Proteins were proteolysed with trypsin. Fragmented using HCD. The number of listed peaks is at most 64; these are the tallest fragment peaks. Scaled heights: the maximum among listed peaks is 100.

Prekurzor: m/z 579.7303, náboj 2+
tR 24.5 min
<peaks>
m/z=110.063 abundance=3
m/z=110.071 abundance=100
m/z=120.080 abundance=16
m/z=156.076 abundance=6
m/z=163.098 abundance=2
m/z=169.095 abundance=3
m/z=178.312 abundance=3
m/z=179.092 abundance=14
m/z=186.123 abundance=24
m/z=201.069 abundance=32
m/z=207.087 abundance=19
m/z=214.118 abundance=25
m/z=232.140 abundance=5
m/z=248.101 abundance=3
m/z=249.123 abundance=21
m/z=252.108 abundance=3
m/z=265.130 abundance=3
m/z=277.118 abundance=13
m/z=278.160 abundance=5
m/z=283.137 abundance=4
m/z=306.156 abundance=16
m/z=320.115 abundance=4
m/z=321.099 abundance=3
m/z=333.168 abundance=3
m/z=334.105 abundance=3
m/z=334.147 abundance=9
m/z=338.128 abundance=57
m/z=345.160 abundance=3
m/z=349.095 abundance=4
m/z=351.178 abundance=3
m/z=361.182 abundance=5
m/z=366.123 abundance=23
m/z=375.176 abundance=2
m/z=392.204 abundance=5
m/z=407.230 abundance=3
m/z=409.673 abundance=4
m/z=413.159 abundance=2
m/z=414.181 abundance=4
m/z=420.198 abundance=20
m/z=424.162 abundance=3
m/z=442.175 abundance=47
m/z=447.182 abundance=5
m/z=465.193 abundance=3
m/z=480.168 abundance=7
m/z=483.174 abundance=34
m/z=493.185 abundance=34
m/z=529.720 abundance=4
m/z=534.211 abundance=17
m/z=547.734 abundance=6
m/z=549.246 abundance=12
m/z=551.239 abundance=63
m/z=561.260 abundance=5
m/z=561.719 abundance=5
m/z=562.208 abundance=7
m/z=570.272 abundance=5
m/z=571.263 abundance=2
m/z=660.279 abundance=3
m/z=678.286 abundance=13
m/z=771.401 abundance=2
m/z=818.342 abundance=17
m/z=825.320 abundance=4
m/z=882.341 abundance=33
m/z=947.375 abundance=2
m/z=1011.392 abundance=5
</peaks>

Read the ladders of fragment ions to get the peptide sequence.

Precursor m/z 579.7303, charge 2+, neutral mass 1157.446 Da.

y ladder, starting at 19.018 for water plus a proton, read from the C-terminus:
y2 232.140: +213.122 = a gap that fits G + R, or N + V (order open)
y3 361.182: +129.042 = E
y5 549.246: +188.064 = a gap that fits G + M, or S + T (order open)
y6 678.286: +129.040 = E
y7 825.320: +147.034 = M(+15.99)
y8 882.341: +57.021 = G
y9 1011.392: +129.051 = E
Delta (MH+ - last y): 147.06 = F

Reading, N- to C-terminus: FEGM(+15.99)E[188.064]E[213.122] (unresolved stretches are given as masses).

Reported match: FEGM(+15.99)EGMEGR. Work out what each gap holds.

- GM: calculated 188.062, observed 188.064
- GR: calculated 213.123, observed 213.122
The whole peptide comes to 1157.448 Da, against 1157.446 measured.

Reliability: very high, 99%
Fragment matches: 120.080 (immonium F) | 232.140 (y2) | 249.123 (a2) | 277.118 (b2) | 361.182 (y3) | 547.734 (p-CH4SO^2) | 549.246 (y5) | 660.279 (y6-H2O) | 678.286 (y6) | 818.342 (y8-CH4SO) | 825.320 (y7) | 882.341 (y8) | 1011.392 (y9)